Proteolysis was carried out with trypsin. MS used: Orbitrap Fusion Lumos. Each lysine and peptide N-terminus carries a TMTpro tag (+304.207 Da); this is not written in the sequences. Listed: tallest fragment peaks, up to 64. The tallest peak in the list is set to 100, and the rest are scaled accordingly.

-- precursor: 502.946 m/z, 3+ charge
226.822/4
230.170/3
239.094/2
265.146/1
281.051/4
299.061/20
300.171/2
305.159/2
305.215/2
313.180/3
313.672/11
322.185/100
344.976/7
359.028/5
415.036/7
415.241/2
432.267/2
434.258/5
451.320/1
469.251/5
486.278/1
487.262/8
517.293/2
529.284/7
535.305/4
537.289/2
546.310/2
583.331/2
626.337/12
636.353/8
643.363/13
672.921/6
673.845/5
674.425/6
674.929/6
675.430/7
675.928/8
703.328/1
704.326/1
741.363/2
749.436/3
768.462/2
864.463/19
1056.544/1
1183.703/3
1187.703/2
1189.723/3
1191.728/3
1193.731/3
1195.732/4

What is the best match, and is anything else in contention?
#1 ETTLDPNTRR (0.99)

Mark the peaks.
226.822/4 ?
230.170/3 ?
239.094/2 ?
265.146/1 y4-NH3++
281.051/4 ?
299.061/20 ?
300.171/2 ?
305.159/2 ?
305.215/2 intact tag
313.180/3 y5-H2O++
313.672/11 y5-NH3++
322.185/100 y5++
344.976/7 ?
359.028/5 ?
415.036/7 ?
415.241/2 y3-NH3
432.267/2 y3
434.258/5 b1
451.320/1 ?
469.251/5 PNTR internal
486.278/1 ?
487.262/8 ?
517.293/2 b2-H2O
529.284/7 y4-NH3
535.305/4 b2
537.289/2 y9++
546.310/2 y4
583.331/2 ?
626.337/12 y5-NH3
636.353/8 b3
643.363/13 y5
672.921/6 ?
673.845/5 ?
674.425/6 ?
674.929/6 ?
675.430/7 ?
675.928/8 ?
703.328/1 ?
704.326/1 ?
741.363/2 y6-NH3
749.436/3 b4
768.462/2 ?
864.463/19 b5
1056.544/1 y9-NH3
1183.703/3 ?
1187.703/2 ?
1189.723/3 ?
1191.728/3 ?
1193.731/3 ?
1195.732/4 ?